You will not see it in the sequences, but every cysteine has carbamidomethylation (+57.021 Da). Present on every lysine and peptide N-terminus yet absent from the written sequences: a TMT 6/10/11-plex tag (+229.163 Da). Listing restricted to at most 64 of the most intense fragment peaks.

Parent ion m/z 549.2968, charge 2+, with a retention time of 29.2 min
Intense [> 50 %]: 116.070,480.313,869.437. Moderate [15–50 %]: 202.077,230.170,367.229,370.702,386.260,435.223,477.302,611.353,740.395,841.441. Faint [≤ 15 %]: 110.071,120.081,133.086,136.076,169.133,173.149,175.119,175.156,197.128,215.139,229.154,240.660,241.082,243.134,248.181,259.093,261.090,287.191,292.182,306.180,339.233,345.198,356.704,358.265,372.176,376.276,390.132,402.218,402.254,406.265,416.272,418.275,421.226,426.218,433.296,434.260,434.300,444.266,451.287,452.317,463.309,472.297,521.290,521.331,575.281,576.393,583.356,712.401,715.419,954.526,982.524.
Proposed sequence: HIMEELP
Estimated probability: 98%
Other possibilities: -
Mods: only the fixed ones | Monoisotopic mass: 1096.5790 Da | Error: +0.1 ppm | Bonds covered: 6 of 6 | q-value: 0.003 | Observed mass: 1096.579 Da
Ion assignments: imm(H) 110.07, y1+ 116.07, internal-EL-CO 215.14, y2+ 229.15, tag ion 230.17, internal-EE-H2O 241.08, internal-EL 243.13, internal-EE 259.09, internal-ME 261.09, a1+ 339.23, b1+ 367.23, b4++ 370.70, internal-EEL 372.18, internal-MEE 390.13, b5-H2O++ 426.22, b5++ 435.22, a2+ 452.32, b2+ 480.31, a3+ 583.36, b3+ 611.35, a4+ 712.40, b4+ 740.40, a5+ 841.44, b5+ 869.44, a6+ 954.53, b6+ 982.52

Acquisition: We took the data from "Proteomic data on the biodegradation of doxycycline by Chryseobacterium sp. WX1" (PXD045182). Source species: Chryseobacterium sp. P567. Proteins were cut into peptides with trypsin. Fragmentation was carried out by HCD, with Orbitrap Exploris 480 as the instrument.